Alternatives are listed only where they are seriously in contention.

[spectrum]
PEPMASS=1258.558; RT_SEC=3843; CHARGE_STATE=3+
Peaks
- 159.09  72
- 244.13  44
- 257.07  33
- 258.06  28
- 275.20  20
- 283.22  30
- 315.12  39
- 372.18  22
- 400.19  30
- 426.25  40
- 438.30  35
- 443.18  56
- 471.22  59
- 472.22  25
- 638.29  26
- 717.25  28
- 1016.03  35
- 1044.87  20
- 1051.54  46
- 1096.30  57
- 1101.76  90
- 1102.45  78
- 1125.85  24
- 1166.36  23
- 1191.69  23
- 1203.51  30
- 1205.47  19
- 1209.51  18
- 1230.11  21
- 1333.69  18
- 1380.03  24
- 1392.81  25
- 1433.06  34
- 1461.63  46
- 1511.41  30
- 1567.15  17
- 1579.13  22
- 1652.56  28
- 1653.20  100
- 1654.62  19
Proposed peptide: GVWGAPGQVYGDQELDARDPN[Deamidated]YDESDQGDTVYQK
Confidence: possible, 50%
Also possible: GVWGAPGQVYGDQELDARDPNYDESDQ[Deamidated]GDTVYQK [unlikely, 30%]
Matched peaks under the best match: 159.09 immonium W, 257.07 y2-H2O, 275.20 y2, 315.12 a3, 372.18 a4, 400.19 b4, 438.30 y3, 471.22 b5, 472.22 b5 M+1, 638.29 y5, 1016.03 y17++, 1051.54 y18++, 1101.76 y29+++, 1125.85 y30+++, 1230.11 y21++, 1380.03 y24++, 1461.63 y25++, 1511.41 y26++ or b28++, 1652.56 y29++, 1654.62 b16-H2O

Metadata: Sample source (organism): Xenopus laevis. The study asks why the histone variant H3.3, and in particular its serine 31, is required for Xenopus gastrulation. Biotinylated H3.3 N-terminal tail peptides (wild type, S31A, phospho-mimic S31D) were used as baits in pull-downs from interphase or mitotic Xenopus egg extracts to identify proteins attracted or repelled by the S31 change. Digest: trypsin. Note that the data were acquired on Orbitrap Fusion with HCD fragmentation. Low-resolution MS/MS; allow 0.5 m/z on fragment masses.